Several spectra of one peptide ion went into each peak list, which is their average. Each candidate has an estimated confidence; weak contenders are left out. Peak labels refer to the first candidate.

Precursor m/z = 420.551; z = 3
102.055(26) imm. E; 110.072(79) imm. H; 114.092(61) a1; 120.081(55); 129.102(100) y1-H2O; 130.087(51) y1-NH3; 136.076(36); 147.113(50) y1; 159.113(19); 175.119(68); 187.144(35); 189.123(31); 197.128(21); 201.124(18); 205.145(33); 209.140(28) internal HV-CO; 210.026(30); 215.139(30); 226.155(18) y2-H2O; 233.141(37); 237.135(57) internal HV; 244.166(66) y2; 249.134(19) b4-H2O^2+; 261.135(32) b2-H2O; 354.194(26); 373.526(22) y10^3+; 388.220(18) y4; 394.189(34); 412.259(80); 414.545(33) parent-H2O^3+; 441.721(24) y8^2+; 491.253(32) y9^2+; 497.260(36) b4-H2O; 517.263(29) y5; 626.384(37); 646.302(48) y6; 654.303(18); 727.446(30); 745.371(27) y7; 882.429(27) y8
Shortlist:
* (ac)-VHVHVEEGSPK (confidence 99%)
Chemical formula: C55H86N16O18; Monoisotopic mass: 1258.6306 Da; Share of listed intensity explained: 58%; Bonds covered: 9 of 10

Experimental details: The analysed material came from Escherichia coli. Tandem mass spectra were obtained by HCD.